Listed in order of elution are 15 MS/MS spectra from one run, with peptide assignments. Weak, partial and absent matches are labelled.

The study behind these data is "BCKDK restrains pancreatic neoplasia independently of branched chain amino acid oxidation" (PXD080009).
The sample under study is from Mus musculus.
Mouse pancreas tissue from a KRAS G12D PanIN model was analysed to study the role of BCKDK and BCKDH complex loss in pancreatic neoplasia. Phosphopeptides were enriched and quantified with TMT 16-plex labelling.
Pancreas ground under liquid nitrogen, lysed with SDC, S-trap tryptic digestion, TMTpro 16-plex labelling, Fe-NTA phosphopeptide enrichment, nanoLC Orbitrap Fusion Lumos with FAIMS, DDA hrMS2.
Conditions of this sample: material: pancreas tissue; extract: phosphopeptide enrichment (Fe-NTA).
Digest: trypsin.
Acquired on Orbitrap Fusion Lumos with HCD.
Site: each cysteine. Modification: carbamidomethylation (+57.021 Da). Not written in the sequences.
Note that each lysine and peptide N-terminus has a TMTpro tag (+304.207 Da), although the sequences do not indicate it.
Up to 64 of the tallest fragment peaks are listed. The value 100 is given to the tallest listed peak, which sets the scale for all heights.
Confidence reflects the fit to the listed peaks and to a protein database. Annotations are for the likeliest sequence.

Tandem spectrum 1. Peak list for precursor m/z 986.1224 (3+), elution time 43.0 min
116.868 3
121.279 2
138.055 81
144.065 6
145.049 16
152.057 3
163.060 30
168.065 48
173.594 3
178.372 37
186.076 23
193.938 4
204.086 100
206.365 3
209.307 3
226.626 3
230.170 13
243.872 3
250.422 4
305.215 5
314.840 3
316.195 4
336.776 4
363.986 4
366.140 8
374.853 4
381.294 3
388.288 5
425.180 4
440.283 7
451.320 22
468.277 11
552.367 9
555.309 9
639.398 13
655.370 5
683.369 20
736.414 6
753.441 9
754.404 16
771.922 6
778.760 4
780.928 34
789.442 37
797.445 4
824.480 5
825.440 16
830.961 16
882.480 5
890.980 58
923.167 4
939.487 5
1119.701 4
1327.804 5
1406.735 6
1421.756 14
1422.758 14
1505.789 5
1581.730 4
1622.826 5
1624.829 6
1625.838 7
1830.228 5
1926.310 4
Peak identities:
451.32: y1 +K
552.37: y2 +T
639.40: y3 +S
753.44: y4 +N
824.48: y5 +A
468.28: b1 +Y
555.31: b2 +S
683.37: b3 +Q
754.40: b4 +A
825.44: b5 +A
939.49: b6 +N
736.41: y4-NH3
440.28: a1
655.37: a3
797.45: a5
138.06: HexNAc fragment
144.07: HexNAc fragment
168.07: HexNAc-2H2O
186.08: HexNAc-H2O
204.09: HexNAc
366.14: HexHexNAc
789.44: Y0 2+
890.98: Y1 2+
305.22: tag ion
Proposed peptide: YSQAAN(HexNAc2Hex6)STK
Estimated probability: 0.90
Could also be: none
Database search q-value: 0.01

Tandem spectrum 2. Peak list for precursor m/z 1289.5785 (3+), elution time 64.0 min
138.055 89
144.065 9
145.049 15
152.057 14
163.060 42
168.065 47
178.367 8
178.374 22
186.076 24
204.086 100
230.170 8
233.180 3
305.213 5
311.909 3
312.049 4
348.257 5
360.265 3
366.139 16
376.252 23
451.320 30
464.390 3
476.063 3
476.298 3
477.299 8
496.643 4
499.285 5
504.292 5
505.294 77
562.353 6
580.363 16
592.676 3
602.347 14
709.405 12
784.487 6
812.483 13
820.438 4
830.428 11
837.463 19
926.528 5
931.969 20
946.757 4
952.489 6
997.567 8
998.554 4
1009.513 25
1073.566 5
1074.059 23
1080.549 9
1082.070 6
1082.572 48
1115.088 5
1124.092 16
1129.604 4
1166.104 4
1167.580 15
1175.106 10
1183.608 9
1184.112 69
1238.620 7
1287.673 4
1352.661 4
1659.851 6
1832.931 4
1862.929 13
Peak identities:
451.32: y1 +K
580.36: y2 +E
709.41: y3 +E
837.46: y4 +Q
952.49: y5 +D
1009.51: y6 +G
1080.55: y7 +A
1167.58: y8 +S
1238.62: y9 +A
1352.66: y10 +N
1659.85: y13 +PPL
830.43: y13 2+
376.25: b1 +A
505.29: b2 +E
602.35: b3 +P
812.48: b5 +PL
926.53: b6 +N
997.57: b7 +A
562.35: y2-H2O
820.44: y4-NH3
348.26: a1
477.30: a2
784.49: a5
138.06: HexNAc fragment
144.07: HexNAc fragment
168.07: HexNAc-2H2O
186.08: HexNAc-H2O
204.09: HexNAc
366.14: HexHexNAc
1082.57: Y0 2+
1184.11: Y1 2+
305.21: tag ion
Proposed peptide: AEPPLN(HexNAc2Hex8)ASAGDQEEK
Estimated probability: 0.90
Could also be: none
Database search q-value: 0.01

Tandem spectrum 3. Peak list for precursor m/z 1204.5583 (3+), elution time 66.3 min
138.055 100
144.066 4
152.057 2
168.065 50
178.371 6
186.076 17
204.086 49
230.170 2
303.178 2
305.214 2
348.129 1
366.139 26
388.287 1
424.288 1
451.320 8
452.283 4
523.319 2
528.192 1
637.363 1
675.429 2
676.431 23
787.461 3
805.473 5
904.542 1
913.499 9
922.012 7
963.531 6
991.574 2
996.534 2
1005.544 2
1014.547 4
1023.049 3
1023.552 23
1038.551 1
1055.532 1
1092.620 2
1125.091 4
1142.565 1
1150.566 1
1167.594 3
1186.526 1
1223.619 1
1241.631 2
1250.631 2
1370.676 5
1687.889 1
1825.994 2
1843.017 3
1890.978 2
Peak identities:
451.32: y1 +K
676.43: y3 +PQ
805.47: y4 +E
904.54: y5 +V
991.57: y6 +S
1092.62: y7 +T
452.28: b1 +F
523.32: b2 +A
637.36: b3 +N
1038.55: b7
1167.59: b8 +E
787.46: y4-H2O
1150.57: b8-NH3
424.29: a1
138.06: HexNAc fragment
144.07: HexNAc fragment
168.07: HexNAc-2H2O
186.08: HexNAc-H2O
204.09: HexNAc
366.14: HexHexNAc
528.19: Hex2HexNAc
922.01: Y0 2+
1023.55: Y1 2+
1125.09: Y2 2+
1843.02: Y0
305.21: tag ion
Proposed peptide: FANNTSVEPQK plus an N-glycan near 1769 Da; its composition is open
Estimated probability: 0.90
Could also be: none

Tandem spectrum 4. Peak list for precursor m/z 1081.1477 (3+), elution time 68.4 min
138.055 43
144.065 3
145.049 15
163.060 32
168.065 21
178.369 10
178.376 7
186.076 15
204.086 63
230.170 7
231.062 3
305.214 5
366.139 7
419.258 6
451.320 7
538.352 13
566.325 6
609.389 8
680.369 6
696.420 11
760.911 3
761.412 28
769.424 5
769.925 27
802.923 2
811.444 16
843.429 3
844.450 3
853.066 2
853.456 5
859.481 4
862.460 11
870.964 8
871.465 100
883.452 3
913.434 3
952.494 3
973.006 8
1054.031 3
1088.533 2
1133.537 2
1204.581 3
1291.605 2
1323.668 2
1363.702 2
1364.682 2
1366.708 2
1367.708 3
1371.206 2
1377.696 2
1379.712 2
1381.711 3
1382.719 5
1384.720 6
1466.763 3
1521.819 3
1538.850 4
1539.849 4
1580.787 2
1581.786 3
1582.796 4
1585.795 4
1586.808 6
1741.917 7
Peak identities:
451.32: y1 +K
538.35: y2 +S
609.39: y3 +A
696.42: y4 +S
859.48: y5 +Y
419.26: b1 +N
566.33: b2 +F
680.37: b3 +N
843.43: b4 +Y
1088.53: b7 +SAS
913.43: b5-NH3
138.06: HexNAc fragment
144.07: HexNAc fragment
168.07: HexNAc-2H2O
186.08: HexNAc-H2O
204.09: HexNAc
366.14: HexHexNAc
769.93: Y0 2+
871.47: Y1 2+
973.01: Y2 2+
1054.03: Y3 2+
1538.85: Y0
1741.92: Y1
305.21: tag ion
1539.85: Y0 isotope
Proposed peptide: NFN(HexNAc2Hex8)YSASK
Estimated probability: 0.90
Could also be: none
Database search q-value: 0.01

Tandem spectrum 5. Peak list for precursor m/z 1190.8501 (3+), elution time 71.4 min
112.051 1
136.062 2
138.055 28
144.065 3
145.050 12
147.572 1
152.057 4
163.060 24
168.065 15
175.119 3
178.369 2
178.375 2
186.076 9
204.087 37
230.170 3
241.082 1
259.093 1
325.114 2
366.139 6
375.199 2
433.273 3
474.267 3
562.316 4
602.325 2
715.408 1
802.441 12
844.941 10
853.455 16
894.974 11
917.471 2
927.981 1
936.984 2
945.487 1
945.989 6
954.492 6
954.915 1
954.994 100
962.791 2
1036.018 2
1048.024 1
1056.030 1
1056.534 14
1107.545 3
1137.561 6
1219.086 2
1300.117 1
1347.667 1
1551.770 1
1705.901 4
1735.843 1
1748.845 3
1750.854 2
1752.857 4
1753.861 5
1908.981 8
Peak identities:
175.12: y1 +R
375.20: y3 +AE
474.27: y4 +V
602.33: y5 +Q
715.41: y6 +L
802.44: y7 +S
917.47: y8 +D
433.27: b1 +Q
562.32: b2 +E
138.06: HexNAc fragment
144.07: HexNAc fragment
168.07: HexNAc-2H2O
186.08: HexNAc-H2O
204.09: HexNAc
366.14: HexHexNAc
853.46: Y0 2+
954.99: Y1 2+
1056.53: Y2 2+
1137.56: Y3 2+
1705.90: Y0
1908.98: Y1
Proposed peptide: QELN(HexNAc2Hex9)DSLQVAER
Estimated probability: 0.90
Could also be: none
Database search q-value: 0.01

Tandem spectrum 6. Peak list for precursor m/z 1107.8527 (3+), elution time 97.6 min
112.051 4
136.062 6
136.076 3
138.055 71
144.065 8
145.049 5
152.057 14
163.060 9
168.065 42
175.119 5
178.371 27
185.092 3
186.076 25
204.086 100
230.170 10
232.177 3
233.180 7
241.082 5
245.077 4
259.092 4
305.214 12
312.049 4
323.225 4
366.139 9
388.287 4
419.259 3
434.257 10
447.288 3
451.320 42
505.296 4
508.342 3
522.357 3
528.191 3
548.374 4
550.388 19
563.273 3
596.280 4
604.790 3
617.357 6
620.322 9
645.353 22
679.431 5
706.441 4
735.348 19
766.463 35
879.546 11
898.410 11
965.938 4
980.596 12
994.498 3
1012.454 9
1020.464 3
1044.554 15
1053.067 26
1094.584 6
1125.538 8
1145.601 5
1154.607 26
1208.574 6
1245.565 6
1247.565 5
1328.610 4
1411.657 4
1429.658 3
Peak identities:
451.32: y1 +K
550.39: y2 +V
679.43: y3 +E
766.46: y4 +S
879.55: y5 +I
980.60: y6 +T
434.26: b1 +E
505.30: b2 +A
620.32: b3 +D
735.35: b4 +D
898.41: b5 +Y
1012.45: b6 +N
1125.54: b7 +L
1208.57: b8-H2O
138.06: HexNAc fragment
144.07: HexNAc fragment
168.07: HexNAc-2H2O
186.08: HexNAc-H2O
204.09: HexNAc
366.14: HexHexNAc
528.19: Hex2HexNAc
1053.07: Y0 2+
1154.61: Y1 2+
136.08: imm Y
305.21: tag ion
Proposed peptide: EADDYN(HexNAc2Hex5)LTISEVK
Estimated probability: 0.90
Could also be: none
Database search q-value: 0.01

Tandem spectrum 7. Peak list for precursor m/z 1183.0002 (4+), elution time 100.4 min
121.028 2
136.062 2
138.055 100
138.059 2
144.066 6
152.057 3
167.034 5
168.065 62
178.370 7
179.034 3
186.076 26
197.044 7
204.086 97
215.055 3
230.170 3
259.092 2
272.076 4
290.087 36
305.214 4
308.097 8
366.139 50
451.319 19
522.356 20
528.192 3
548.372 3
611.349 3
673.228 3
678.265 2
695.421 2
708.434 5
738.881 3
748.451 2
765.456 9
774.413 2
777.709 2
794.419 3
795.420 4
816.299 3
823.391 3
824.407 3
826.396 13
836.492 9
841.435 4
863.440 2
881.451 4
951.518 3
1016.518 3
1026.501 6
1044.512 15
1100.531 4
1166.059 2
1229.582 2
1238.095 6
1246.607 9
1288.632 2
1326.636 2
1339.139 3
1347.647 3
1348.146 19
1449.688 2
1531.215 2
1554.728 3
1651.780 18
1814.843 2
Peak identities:
451.32: y1 +K
522.36: y2 +A
708.43: y3 +W
765.46: y4 +G
836.49: y5 +A
951.52: y6 +D
1554.73: y11
1651.78: y12 +P
826.40: y12 2+
1814.84: y13 +Y
841.44: b5
824.41: b5-NH3
138.06: HexNAc fragment
144.07: HexNAc fragment
168.07: HexNAc-2H2O
186.08: HexNAc-H2O
204.09: HexNAc
290.09: NeuGc-H2O
308.10: NeuGc
366.14: HexHexNAc
528.19: Hex2HexNAc
1246.61: Y0 2+
1348.15: Y1 2+
1449.69: Y2 2+
305.21: tag ion
Proposed peptide: N(HexNAc4Hex5NeuGc2)ATSYPPMCSQDAGWAK
Estimated probability: 0.90
Could also be: none
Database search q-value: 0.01

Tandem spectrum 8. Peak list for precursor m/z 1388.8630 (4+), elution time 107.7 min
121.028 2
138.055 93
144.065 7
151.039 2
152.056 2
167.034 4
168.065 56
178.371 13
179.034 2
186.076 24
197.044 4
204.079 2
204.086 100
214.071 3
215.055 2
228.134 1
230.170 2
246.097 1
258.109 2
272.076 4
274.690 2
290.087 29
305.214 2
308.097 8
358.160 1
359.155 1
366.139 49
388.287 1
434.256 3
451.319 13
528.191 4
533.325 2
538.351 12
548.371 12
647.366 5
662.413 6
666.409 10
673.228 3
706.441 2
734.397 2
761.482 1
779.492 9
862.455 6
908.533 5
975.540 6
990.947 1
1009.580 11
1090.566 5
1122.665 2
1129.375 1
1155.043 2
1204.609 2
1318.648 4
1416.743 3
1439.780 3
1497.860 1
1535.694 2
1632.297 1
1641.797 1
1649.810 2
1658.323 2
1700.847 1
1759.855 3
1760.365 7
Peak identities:
451.32: y1 +K
538.35: y2 +S
666.41: y3 +Q
779.49: y4 +L
908.53: y5 +E
1009.58: y6 +T
1122.67: y7 +I
434.26: b1 +E
533.33: b2 +V
647.37: b3 +N
734.40: b4 +S
862.46: b5 +Q
975.54: b6 +L
1090.57: b7 +D
1204.61: b8 +N
1318.65: b9 +N
1535.69: b11 +GC
761.48: y4-H2O
138.06: HexNAc fragment
144.07: HexNAc fragment
168.07: HexNAc-2H2O
186.08: HexNAc-H2O
204.09: HexNAc
290.09: NeuGc-H2O
308.10: NeuGc
366.14: HexHexNAc
528.19: Hex2HexNAc
1658.32: Y0 2+
1759.86: Y1 2+
228.13: internal-NI
258.11: internal-QE
359.16: internal-TQE
305.21: tag ion
1760.37: Y1 2+ isotope
Proposed peptide: EVNSQLDNNGCSTQEVNITELQSK and an N-glycan of composition HexNAc4Hex5NeuGc2 (+2236.762 Da), position not fixed by the fragments
Estimated probability: 0.90
Could also be: none

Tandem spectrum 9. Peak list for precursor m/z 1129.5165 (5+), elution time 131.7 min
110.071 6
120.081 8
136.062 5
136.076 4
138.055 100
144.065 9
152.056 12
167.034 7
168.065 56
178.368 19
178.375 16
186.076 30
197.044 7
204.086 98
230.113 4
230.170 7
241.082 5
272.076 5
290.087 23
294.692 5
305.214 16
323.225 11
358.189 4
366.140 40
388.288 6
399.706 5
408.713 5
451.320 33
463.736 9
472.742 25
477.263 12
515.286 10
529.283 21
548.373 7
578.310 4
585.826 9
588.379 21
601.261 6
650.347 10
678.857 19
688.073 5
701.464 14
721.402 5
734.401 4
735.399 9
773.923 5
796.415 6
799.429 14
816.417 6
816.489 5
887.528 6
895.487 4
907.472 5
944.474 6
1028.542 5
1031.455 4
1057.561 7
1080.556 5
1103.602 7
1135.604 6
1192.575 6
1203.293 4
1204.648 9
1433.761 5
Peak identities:
451.32: y1 +K
588.38: y2 +H
294.69: y2 2+
701.46: y3 +I
816.49: y4 +D
887.53: y5 +A
1103.60: y7 +SE
1204.65: y8 +T
1433.76: y10 +TQ
773.92: y11 2+ +L
477.26: b2 +GD
578.31: b3 +T
358.19: b4 2+ +H
816.42: b5 +T
408.71: b5 2+
944.47: b6 +Q
472.74: b6 2+
1057.56: b7 +I
529.28: b7 2+
585.83: b8 2+ +L
650.35: b9 2+ +E
678.86: b10 2+ +G
735.40: b11 2+ +L
799.43: b12 2+ +Q
399.71: b5-H2O 2+
463.74: b6-H2O 2+
1028.54: b16-NH3 2+
138.06: HexNAc fragment
144.07: HexNAc fragment
168.07: HexNAc-2H2O
186.08: HexNAc-H2O
204.09: HexNAc
290.09: NeuGc-H2O
366.14: HexHexNAc
1135.60: Y0 3+
1203.29: Y1 3+
230.11: internal-TQ
110.07: imm H
120.08: imm F
305.21: tag ion
Proposed peptide: GDTHTQILEGLQFN(HexNAc4Hex5NeuGc2)LTQTSEADIHK picked at isotope +2
Estimated probability: 0.90
Could also be: none
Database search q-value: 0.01

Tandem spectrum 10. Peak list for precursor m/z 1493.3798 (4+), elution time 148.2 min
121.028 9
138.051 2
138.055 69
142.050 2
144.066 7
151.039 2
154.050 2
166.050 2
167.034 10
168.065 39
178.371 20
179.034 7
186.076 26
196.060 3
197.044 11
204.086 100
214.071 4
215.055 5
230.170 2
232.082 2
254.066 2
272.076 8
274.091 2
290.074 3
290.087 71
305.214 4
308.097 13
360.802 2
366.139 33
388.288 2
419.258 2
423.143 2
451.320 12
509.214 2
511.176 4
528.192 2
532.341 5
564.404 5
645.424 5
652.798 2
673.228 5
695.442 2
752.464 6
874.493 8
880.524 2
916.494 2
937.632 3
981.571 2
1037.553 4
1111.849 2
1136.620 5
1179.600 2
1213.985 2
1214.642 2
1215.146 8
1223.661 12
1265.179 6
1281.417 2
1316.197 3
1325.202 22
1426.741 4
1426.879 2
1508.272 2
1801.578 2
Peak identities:
451.32: y1 +K
564.40: y2 +I
695.44: y3 +M
752.46: y4 +G
880.52: y5 +Q
981.57: y6 +T
419.26: b1 +N
532.34: b2 +L
645.42: b3 +I
874.49: b5 +ND
1037.55: b6 +Y
1136.62: b7 +V
1223.66: b8 +S
138.06: HexNAc fragment
144.07: HexNAc fragment
168.07: HexNAc-2H2O
186.08: HexNAc-H2O
204.09: HexNAc
290.09: NeuGc-H2O
308.10: NeuGc
366.14: HexHexNAc
528.19: Hex2HexNAc
1325.20: Y1 2+
1426.74: Y2 2+
305.21: tag ion
Proposed peptide: NLINDYVSNQTQGMIK plus an N-glycan near 3524 Da; its composition is open
Estimated probability: 0.90
Could also be: none

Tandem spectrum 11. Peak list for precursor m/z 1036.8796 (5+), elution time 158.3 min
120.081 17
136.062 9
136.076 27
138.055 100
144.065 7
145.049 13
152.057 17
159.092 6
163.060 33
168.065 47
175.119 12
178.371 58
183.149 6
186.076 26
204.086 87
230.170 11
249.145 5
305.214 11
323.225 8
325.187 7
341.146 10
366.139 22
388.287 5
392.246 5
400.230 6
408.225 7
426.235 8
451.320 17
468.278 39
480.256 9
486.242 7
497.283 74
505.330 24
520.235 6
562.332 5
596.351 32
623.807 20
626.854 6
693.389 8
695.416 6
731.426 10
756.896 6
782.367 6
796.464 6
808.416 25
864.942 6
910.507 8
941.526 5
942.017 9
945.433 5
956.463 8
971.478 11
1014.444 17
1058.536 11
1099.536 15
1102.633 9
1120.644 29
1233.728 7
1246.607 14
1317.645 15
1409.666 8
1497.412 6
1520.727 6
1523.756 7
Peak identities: -
Proposed peptide: none found

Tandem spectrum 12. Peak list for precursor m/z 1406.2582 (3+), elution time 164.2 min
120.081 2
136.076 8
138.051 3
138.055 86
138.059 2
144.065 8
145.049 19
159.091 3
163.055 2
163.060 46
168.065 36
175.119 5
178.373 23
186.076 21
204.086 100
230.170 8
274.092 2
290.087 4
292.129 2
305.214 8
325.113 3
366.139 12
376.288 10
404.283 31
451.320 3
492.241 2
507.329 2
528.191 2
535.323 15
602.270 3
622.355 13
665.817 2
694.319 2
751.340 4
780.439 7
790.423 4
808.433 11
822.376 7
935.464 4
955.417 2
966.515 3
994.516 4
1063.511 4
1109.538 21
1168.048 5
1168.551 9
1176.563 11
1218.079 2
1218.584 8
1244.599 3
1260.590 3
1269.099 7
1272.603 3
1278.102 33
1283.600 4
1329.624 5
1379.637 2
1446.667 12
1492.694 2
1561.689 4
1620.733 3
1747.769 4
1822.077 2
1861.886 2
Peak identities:
175.12: y1 +R
404.28: b1 +V
535.32: b2 +M
622.36: b3 +S
808.43: b4 +W
994.52: b5 +W
1109.54: b6 +D
1272.60: b7 +Y
1329.62: b8 +G
1492.69: b9 +Y
1620.73: b10 +Q
1861.89: b13 +IAG
602.27: y6-NH3
790.42: b4-H2O
376.29: a1
507.33: a2
780.44: a4
966.52: a5
138.06: HexNAc fragment
144.07: HexNAc fragment
168.07: HexNAc-2H2O
186.08: HexNAc-H2O
204.09: HexNAc
366.14: HexHexNAc
528.19: Hex2HexNAc
1176.56: Y0 2+
1278.10: Y1 2+
1379.64: Y2 2+
292.13: internal-YQ
136.08: imm Y
159.09: imm W
305.21: tag ion
Proposed peptide: VMSWWDYGYQIAGMAN(HexNAc2Hex9)R
Estimated probability: 0.90
Could also be: none
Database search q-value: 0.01

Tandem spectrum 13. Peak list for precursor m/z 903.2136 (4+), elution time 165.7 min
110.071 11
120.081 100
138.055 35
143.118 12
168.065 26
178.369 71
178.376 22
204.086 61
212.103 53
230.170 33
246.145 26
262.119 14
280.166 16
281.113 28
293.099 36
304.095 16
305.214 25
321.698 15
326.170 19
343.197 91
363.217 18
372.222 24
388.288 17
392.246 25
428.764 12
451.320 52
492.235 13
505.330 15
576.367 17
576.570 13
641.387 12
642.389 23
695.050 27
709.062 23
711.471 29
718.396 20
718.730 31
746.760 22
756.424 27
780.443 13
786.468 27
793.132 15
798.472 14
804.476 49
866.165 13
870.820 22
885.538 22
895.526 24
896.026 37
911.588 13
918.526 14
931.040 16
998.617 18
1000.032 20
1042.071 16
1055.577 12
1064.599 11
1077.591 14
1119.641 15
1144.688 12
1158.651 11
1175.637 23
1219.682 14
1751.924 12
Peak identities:
451.32: y1 +K
711.47: y3 +FL
911.59: y5 +SI
998.62: y6 +S
505.33: b2 +LS
576.37: b3 +A
804.48: b5 +LD
918.53: b6 +N
1144.69: b8 +LL
786.47: b5-H2O
138.06: HexNAc fragment
168.07: HexNAc-2H2O
204.09: HexNAc
798.47: Y0 3+
866.17: Y1 3+
110.07: imm H
120.08: imm F
305.21: tag ion
Proposed peptide: LSALDNLLN(HexNAc2Hex5)HSSIFLK
Estimated probability: 0.90
Could also be: none
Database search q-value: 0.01

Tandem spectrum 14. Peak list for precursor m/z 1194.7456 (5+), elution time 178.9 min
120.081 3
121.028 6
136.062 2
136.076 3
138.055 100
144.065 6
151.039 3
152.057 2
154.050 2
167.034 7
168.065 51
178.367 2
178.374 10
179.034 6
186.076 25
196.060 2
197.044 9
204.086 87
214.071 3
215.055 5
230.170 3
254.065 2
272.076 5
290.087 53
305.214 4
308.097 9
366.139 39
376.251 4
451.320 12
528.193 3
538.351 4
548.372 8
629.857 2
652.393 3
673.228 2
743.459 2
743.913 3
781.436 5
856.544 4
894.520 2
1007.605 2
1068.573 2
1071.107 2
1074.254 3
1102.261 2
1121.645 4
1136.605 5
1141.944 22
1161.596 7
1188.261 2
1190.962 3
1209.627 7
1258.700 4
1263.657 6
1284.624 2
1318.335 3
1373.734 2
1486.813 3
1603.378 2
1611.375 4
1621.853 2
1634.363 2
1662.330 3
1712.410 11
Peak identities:
451.32: y1 +K
538.35: y2 +S
652.39: y3 +N
781.44: y4 +E
894.52: y5 +L
1007.61: y6 +L
1121.65: y7 +N
1258.70: y8 +H
629.86: y8 2+
1373.73: y9 +D
1486.81: y10 +L
743.91: y10 2+
376.25: b1 +A
1621.85: b11
138.06: HexNAc fragment
144.07: HexNAc fragment
168.07: HexNAc-2H2O
186.08: HexNAc-H2O
204.09: HexNAc
290.09: NeuGc-H2O
308.10: NeuGc
366.14: HexHexNAc
528.19: Hex2HexNAc
1074.25: Y0 3+
1141.94: Y1 3+
1263.66: Y3 3+
1712.41: Y1 2+
120.08: imm F
305.21: tag ion
Proposed peptide: AFEN(HexNAc5Hex5NeuGc3)VTDLQWLILDHNLLENSK picked at isotope +2
Estimated probability: 0.90
Could also be: none
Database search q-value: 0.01

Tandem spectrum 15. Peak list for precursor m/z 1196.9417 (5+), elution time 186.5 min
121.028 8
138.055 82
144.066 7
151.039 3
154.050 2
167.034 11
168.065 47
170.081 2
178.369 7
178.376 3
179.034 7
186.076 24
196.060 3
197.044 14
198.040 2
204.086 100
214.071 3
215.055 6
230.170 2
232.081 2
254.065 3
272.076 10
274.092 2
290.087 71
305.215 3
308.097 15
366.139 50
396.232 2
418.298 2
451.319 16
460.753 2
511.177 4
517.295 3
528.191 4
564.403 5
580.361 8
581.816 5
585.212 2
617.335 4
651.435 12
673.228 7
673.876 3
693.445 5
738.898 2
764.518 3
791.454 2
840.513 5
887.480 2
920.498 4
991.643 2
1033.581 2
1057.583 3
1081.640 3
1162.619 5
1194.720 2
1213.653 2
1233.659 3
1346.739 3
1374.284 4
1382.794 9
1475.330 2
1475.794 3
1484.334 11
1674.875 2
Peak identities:
451.32: y1 +K
564.40: y2 +L
651.44: y3 +S
764.52: y4 +L
991.64: y6 +LN
418.30: b1 +I
791.45: b6
920.50: b7 +E
1033.58: b8 +L
1162.62: b9 +E
1233.66: b10 +A
1346.74: b11 +L
1475.79: b12 +E
1674.88: b14 +AQ
138.06: HexNAc fragment
144.07: HexNAc fragment
168.07: HexNAc-2H2O
186.08: HexNAc-H2O
204.09: HexNAc
290.09: NeuGc-H2O
308.10: NeuGc
366.14: HexHexNAc
528.19: Hex2HexNAc
1057.58: Y2 3+
1382.79: Y0 2+
1484.33: Y1 2+
305.22: tag ion
Proposed peptide: ISASGAELEALEAQVLN(HexNAc5Hex6NeuGc4)LSLK
Estimated probability: 0.90
Could also be: none
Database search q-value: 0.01